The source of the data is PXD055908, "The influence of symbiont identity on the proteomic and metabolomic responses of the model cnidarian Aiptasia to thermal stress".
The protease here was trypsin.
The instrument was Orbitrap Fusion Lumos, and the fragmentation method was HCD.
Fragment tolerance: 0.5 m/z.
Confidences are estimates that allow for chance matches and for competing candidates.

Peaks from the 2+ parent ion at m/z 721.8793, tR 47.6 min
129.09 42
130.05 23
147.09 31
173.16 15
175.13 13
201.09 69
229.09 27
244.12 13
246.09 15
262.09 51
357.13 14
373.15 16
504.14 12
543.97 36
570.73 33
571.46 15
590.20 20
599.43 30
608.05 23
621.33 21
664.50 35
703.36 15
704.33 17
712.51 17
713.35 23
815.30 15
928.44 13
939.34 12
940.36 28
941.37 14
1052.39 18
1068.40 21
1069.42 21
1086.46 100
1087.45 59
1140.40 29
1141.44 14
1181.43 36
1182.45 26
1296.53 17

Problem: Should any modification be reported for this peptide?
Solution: None.

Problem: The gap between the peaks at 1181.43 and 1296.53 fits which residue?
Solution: The spacing of 115.10 matches aspartate (D), whose residue mass is 115.03.

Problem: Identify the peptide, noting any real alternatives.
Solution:
- DLQPDRLTLEDK (very strong, 99%)

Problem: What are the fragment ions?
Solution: 1086.46 = y9; 201.09 = a2; 1087.45 = y9 iso1; 262.09 = y2; 129.09 = y1-H2O; 1181.43 = b10; 543.97 = y9++; 664.50 = y11++; 147.09 = y1; 229.09 = b2; 1182.45 = b10 iso1; 608.05 = y10++; 1068.40 = y9-H2O; 1052.39 = b9; 1296.53 = b11; 373.15 = y3-H2O; 357.13 = b3; 244.12 = y2-H2O; 504.14 = y4; 939.34 = b8

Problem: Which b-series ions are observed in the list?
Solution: b2, b3, b8, b9, b10 and b11.

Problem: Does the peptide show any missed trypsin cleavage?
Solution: Uncut after R6; total 1.

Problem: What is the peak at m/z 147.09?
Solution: The peak at m/z 147.09 is assigned to y1, which represents the last residue (K), charge 1+.

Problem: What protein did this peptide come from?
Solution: ZP domain-containing protein (A0A913X4J0), residues 50 to 61.